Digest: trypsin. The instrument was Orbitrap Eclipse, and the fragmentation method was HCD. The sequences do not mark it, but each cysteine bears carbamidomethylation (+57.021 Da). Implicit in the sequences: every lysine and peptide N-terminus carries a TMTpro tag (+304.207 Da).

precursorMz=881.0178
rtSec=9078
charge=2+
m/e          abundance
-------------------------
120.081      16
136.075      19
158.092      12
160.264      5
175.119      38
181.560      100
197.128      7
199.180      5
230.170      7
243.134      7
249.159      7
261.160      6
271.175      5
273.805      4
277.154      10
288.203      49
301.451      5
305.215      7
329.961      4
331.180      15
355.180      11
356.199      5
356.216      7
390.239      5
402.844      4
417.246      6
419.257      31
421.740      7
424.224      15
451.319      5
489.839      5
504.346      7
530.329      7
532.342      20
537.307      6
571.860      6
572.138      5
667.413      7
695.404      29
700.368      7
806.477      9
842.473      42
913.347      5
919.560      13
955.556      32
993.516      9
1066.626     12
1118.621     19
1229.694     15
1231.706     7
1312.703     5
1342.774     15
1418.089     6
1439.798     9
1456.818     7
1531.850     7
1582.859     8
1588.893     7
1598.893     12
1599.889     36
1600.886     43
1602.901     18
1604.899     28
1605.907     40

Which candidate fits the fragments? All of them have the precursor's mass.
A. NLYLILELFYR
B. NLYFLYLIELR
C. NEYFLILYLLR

Answer: B, NLYFLYLIELR. Ion matches (b and y): 7 for A, 16 for B and 4 for C.

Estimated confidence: 99%
Marked peaks: 175.12 (y1); 288.20 (y2); 417.25 (y3); 530.33 (y4); 806.48 (y6); 919.56 (y7); 1066.63 (y8); 1229.69 (y9); 1342.77 (y10); 419.26 (b1); 532.34 (b2); 695.40 (b3); 842.47 (b4); 955.56 (b5); 1118.62 (b6); 1231.71 (b7); 158.09 (y1-NH3); 271.18 (y2-NH3); 504.35 (a2); 667.41 (a3); 243.13 (internal IE); 249.16 (internal LY-CO); 261.16 (internal FL); 277.15 (internal LY); 356.22 (internal LIE); 390.24 (internal LYL); 424.22 (internal LYF); 537.31 (internal LYFL); 120.08 (imm F); 136.08 (imm Y); 305.22 (whole tag)